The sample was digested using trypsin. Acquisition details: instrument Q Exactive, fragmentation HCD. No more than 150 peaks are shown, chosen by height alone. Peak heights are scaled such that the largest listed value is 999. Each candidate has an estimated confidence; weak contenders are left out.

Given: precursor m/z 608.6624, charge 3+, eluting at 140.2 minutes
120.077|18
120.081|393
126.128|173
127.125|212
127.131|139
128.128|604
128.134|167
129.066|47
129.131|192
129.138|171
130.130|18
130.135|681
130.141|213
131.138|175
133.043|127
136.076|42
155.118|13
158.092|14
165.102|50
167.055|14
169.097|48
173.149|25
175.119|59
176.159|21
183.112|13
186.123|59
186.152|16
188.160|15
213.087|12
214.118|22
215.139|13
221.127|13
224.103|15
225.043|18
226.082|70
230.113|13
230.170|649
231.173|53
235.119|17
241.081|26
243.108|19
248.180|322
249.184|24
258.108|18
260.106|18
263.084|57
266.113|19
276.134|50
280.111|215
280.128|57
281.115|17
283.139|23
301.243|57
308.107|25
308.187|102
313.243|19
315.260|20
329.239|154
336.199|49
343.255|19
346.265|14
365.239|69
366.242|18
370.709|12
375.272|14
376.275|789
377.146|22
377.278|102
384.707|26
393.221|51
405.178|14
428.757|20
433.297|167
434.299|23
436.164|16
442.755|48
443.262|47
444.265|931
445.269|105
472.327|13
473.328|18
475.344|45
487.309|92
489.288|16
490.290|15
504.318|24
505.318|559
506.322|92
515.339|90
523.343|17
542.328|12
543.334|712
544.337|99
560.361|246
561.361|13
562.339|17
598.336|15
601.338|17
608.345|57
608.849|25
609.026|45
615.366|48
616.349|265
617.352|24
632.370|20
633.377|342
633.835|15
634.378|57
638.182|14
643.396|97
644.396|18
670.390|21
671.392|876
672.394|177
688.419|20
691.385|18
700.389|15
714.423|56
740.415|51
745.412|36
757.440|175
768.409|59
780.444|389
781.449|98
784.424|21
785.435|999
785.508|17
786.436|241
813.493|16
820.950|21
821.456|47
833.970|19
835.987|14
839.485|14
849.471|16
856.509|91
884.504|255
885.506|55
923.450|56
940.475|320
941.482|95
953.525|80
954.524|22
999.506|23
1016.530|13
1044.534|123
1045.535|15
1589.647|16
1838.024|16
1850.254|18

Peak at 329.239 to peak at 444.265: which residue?
Peak-to-peak difference 115.026; matches aspartate (D), residue mass 115.027.

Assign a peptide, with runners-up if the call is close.
1) [TMT6plex]-VDVQNVC[Carbamidomethyl]FQEK[TMT6plex] 0.99

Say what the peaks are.
376.275 (y1); 505.318 (y2); 633.377 (y3); 780.444 (y4); 940.475 (y5); 329.239 (b1); 444.265 (b2); 543.334 (b3); 671.392 (b4); 785.435 (b5); 884.504 (b6); 1044.534 (b7); 487.309 (y2-H2O); 615.366 (y3-H2O); 616.349 (y3-NH3); 308.187 (y3-H2O^2+); 923.450 (y5-NH3); 768.409 (b5-NH3); 301.243 (a1); 515.339 (a3); 643.396 (a4); 757.440 (a5); 856.509 (a6); 186.123 (internal NV-CO); 214.118 (internal NV); 230.113 (internal QE-CO); 243.108 (internal QN); 258.108 (internal QE); 260.106 (internal VC[Carbamidomethyl]); 276.134 (internal FQ); 280.111 (internal C[Carbamidomethyl]F-CO); 308.107 (internal C[Carbamidomethyl]F); 405.178 (internal FQE); 436.164 (internal C[Carbamidomethyl]FQ); 120.081 (imm. F); 133.043 (imm. C(cam)); 230.170 (whole tag); 126.128 (tag reporter); 127.125 (tag reporter); 127.131 (tag reporter); 128.128 (tag reporter); 128.134 (tag reporter); 129.131 (tag reporter); 129.138 (tag reporter); 130.130 (tag reporter); 130.135 (tag reporter); 130.141 (tag reporter); 131.138 (tag reporter); 231.173 (whole tag M+1); 281.115 (internal C[Carbamidomethyl]F-CO M+1); 377.278 (y1 M+1); 445.269 (b2 M+1); 506.322 (y2 M+1); 544.337 (b3 M+1); 617.352 (y3-NH3 M+1); 634.378 (y3 M+1); 644.396 (a4 M+1); 672.394 (b4 M+1); 781.449 (y4 M+1); 786.436 (b5 M+1); 885.506 (b6 M+1); 941.482 (y5 M+1); 1045.535 (b7 M+1)

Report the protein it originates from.
Ribonuclease pancreatic (RNASE1, P07998), residues 80 to 90.

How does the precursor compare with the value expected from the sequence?
We calculate m/z 608.6624, so the error is 0.0 ppm.